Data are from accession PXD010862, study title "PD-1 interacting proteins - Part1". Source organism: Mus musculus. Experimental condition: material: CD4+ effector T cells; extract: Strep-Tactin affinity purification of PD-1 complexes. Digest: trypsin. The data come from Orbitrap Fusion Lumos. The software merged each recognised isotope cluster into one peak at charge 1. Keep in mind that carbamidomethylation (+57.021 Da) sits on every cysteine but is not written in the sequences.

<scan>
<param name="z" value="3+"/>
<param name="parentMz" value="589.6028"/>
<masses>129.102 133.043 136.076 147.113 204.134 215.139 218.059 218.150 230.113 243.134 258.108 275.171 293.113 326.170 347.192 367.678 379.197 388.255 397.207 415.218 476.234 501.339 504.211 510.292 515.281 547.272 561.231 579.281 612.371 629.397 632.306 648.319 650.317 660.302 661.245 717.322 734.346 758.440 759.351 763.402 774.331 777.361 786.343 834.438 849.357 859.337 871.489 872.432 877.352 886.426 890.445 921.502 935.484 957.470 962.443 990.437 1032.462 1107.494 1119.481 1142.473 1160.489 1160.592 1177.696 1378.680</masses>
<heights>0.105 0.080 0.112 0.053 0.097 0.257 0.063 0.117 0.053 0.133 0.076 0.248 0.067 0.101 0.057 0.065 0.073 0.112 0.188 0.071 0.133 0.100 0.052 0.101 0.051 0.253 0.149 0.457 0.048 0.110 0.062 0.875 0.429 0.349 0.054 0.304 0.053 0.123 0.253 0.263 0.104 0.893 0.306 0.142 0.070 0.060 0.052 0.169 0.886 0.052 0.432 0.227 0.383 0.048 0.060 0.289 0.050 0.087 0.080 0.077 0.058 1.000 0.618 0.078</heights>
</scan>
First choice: KMEDGVGCLETAEEAK - very strong
Modified residues: only the fixed ones | Chemical formula: C71H119N19O29S2 | Calculated mass: 1765.7863 Da | Error: +0.2 ppm | Matched intensity: 51% | Bonds covered: 12 of 15 | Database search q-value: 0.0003 | Measured neutral mass: 1765.787 Da | Residues the ladder does not order: K1-D4
Annotation: y7 = 777.361 | b8 = 877.352 | y6 = 648.319 | y8 = 890.445 | b6 = 660.302 | b7 = 717.322 | b9 = 990.437 | int(LE-28) = 215.139 | y5 = 547.272 | y7-18 = 759.351 | y8-18 = 872.432 | b5 = 561.231 | y4 = 476.234 | int(LE) = 243.134 | y2 = 218.150 | y1-18 = 129.102 | y10 = 1107.494 | b10 = 1119.481 | imm(C(cam)) = 133.043 | int(LETA) = 415.218 | a8 = 849.357 | int(GC) = 218.059 | a6 = 632.306 | a9 = 962.443 | b8-18 = 859.337 | y3 = 347.192 | y1 = 147.113 | b4 = 504.211 | y9-18 = 1032.462